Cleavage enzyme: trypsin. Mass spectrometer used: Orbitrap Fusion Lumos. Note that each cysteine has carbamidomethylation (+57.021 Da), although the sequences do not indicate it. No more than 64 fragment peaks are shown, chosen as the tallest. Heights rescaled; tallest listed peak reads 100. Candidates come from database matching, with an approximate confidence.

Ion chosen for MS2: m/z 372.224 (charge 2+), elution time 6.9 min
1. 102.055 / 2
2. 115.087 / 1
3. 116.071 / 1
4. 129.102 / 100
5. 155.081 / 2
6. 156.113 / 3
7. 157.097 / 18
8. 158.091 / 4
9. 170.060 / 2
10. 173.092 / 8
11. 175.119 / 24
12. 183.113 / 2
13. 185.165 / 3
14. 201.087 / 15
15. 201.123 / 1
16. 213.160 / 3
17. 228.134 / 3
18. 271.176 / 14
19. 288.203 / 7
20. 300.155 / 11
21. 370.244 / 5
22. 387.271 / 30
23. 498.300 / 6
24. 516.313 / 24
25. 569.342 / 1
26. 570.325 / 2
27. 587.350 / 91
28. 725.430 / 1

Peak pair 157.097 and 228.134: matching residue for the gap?
The observed gap, 71.037, agrees with the residue mass of alanine (A), 71.037.

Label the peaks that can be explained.
129.102: a2, 587.350: y5, 387.271: y3, 175.119: y1, 516.313: y4, 157.097: b2, 201.087: int AE, 271.176: y2-NH3, 300.155: int VAE, 173.092: int AE-CO, 288.203: y2, 498.300: y4-H2O, 370.244: y3-NH3, 158.091: y1-NH3, 228.134: b3, 213.160: int VL, 185.165: int VL-CO, 570.325: y5-NH3, 102.055: immonium E, 569.342: y5-H2O

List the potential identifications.
GVAEVLR, probability 99%